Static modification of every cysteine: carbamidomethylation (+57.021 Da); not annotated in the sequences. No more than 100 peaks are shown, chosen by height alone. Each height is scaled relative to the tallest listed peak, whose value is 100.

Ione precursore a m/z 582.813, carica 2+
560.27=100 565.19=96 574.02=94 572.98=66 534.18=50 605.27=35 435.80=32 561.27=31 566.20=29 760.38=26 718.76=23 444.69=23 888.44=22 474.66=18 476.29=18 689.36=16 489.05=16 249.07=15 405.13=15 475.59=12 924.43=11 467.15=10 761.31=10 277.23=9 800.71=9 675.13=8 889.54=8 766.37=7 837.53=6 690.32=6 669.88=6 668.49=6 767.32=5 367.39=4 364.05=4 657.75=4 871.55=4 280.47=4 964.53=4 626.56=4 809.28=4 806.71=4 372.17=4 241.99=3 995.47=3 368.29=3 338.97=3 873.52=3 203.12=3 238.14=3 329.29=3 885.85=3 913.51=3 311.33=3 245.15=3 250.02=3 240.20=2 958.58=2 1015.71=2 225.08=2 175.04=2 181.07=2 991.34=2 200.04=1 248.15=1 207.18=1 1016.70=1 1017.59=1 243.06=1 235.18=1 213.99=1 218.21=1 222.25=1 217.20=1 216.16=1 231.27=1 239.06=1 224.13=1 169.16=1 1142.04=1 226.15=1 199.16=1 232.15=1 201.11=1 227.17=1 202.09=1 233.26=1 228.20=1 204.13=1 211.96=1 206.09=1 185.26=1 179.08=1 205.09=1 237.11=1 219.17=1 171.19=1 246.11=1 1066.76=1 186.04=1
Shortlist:
1. YIQAEPPTNK(+4) | 50%
Measured neutral mass: 1163.611 Da
Ions assigned: 249.07 (a2); 277.23 (b2); 405.13 (b3); 435.80 (y8-H2O++); 444.69 (y8++); 476.29 (b4); 560.27 (y5); 561.27 (y5 M+1); 574.02 (prec-H2O++); 605.27 (b5); 689.36 (y6); 690.32 (y6 M+1); 760.38 (y7); 761.31 (y7 M+1); 888.44 (y8); 889.54 (y8 M+1)

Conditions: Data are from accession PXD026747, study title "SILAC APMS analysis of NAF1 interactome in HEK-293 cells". The specimen is from Homo sapiens. The sample: strain: Flp-In T-REx 293; material: cells; time: 3 h induction. Proteins were cut into peptides with trypsin. Mass spectrometer used: LTQ Orbitrap Elite. Expect fragment mass errors of up to 0.5 m/z.